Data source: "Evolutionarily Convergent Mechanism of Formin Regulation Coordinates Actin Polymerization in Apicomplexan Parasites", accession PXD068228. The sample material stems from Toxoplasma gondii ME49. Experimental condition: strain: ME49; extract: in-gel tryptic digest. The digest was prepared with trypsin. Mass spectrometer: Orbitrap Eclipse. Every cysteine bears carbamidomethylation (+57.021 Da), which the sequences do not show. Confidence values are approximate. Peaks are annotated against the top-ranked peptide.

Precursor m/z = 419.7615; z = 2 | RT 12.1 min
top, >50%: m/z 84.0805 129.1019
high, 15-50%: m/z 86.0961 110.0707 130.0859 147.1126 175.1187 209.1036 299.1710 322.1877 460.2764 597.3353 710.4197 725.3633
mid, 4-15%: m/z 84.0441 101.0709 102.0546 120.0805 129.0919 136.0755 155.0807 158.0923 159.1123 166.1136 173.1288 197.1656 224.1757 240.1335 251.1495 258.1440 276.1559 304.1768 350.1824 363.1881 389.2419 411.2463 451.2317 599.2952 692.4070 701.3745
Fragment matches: 147.1126 y1 +K; 276.1559 y2 +E; 389.2419 y3 +L; 460.2764 y4 +A; 597.3353 y5 +H; 299.1710 y5 2+; 710.4197 y6 +L; 692.4070 b6; 129.1019 y1-H2O; 130.0859 y1-NH3; 258.1440 y2-H2O; 224.1757 b2-H2O; 411.2463 p-NH3 2+; 209.1036 int HA; 251.1495 int LH; 322.1877 int LHA; 451.2317 int HALE; 84.0441 immonium E-H2O; 84.0805 immonium K-NH3; 86.0961 immonium L/I; 102.0546 immonium E; 110.0707 immonium H
First choice: KLHALEK (prob. 99%)
PTMs: none; Calculated monoisotopic mass: 837.5072 Da; Error: +1.4 ppm; Bond coverage: 6 of 6; From protein: Transmembrane protein (TGME49_313070, S8GC70); Organism: Toxoplasma gondii; Precursor neutral mass: 837.508 Da